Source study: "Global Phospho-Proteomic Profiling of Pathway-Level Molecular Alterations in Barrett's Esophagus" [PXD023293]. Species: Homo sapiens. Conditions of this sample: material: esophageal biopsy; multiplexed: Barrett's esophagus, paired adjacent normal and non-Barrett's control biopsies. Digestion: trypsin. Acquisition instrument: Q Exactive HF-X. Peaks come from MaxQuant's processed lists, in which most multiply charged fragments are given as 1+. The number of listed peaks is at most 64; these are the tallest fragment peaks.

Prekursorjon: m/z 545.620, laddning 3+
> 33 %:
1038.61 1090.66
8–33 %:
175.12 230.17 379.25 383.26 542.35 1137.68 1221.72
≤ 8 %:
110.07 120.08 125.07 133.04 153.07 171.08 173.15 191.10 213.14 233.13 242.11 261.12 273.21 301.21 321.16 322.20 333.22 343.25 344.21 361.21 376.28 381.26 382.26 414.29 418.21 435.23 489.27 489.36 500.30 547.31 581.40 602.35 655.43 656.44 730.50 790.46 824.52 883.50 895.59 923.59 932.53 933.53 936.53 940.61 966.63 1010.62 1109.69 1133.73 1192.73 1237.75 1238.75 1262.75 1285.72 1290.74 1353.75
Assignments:
- y2, 191.10
- b1, 343.25
- b5, 824.52
- b6, 923.59
- b7, 1038.61
- b8, 1137.68
- b3-NH3, 581.40
- a6, 895.59
- a7, 1010.62
- a8, 1109.69
- imm. C(cam), 133.04
- whole tag, 230.17
Peptide candidates:
1. [TMT6plex]-LVRPEVDVM[Oxidation]C[Carbamidomethyl]TA - 98%
Elemental formula: C66[13C]4H120N17[15N]O22S2; Calculated monoisotopic mass: 1633.8371 Da; Bonds covered: 6 of 11; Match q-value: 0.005; Protein's organism: Homo sapiens; Precursor neutral mass: 1633.838 Da; Specificity: one end was not made by the enzyme; Order not fixed by the main ion series: V2-E5, M9-C10, T11-A12